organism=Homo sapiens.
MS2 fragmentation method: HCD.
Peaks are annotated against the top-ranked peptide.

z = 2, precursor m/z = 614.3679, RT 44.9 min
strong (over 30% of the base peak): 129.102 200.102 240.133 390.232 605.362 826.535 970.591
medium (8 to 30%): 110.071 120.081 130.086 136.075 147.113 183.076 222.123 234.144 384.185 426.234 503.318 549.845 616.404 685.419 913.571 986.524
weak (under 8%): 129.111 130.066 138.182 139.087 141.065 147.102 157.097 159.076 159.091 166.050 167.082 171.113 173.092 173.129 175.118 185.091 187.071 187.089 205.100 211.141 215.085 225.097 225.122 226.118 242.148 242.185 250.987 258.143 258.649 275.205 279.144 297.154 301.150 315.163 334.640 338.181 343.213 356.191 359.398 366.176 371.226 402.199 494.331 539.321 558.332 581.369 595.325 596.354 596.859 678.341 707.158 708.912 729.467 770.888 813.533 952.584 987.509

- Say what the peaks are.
  147.113 [y1], 234.144 [y2], 390.232 [y4], 503.318 [y5], 616.404 [y6], 826.535 [y8], 913.571 [y9], 970.591 [y10], 549.845 [y11^2+], 258.143 [b2], 315.163 [b3], 402.199 [b4], 129.102 [y1-H2O], 130.086 [y1-NH3], 952.584 [y10-H2O], 240.133 [b2-H2O], 297.154 [b3-H2O], 384.185 [b4-H2O], 605.362 [precursor-H2O^2+], 157.097 [internal GV], 167.082 [internal SP-H2O], 171.113 [internal LG], 185.091 [internal SP], 494.331 [internal PILLG]

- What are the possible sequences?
  EKGSPILLGVSK
Match confidence: 0.99

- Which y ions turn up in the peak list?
  y1, y2, y4, y5, y6, y8, y9, y10 and y11.

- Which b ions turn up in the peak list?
  b2, b3 and b4.

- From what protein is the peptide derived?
  Interleukin-37 (IL37, Q9NZH6), residues 104 to 115.

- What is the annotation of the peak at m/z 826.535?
  m/z 826.535 is y8: the last 8 residues (PILLGVSK), charge 1+.